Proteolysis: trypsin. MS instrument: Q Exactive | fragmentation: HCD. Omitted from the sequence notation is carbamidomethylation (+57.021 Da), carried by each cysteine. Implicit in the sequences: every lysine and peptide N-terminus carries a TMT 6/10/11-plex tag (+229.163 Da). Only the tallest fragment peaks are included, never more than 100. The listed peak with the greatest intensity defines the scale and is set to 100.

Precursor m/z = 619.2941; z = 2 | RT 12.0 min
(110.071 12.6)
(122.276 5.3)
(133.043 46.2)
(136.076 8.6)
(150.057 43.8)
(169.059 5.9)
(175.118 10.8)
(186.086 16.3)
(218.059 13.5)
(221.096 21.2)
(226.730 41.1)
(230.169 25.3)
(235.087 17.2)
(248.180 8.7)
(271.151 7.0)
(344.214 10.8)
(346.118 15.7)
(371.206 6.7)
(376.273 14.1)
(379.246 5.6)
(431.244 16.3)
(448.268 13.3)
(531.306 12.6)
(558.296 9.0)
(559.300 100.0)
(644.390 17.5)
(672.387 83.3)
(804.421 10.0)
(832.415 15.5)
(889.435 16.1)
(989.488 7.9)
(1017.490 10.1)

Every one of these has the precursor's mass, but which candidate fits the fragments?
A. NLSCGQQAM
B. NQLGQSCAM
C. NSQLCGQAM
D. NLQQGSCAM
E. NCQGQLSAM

Pick C, NSQLCGQAM. The matched b and y ions number 5 for A, 4 for B, 9 for C, 4 for D and 4 for E.

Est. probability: 99%
Matched peaks: b3 at 559.300, b4 at 672.387, imm C(cam) at 133.043, y1 at 150.057, cleaved tag at 230.169, y2 at 221.096, a4 at 644.390, internal GQ at 186.086, b2 at 431.244, b6 at 889.435, internal CGQ at 346.118, b5 at 832.415, internal CG at 218.059, a3 at 531.306, b1 at 344.214, b7 at 1017.490, a5 at 804.421, a7 at 989.488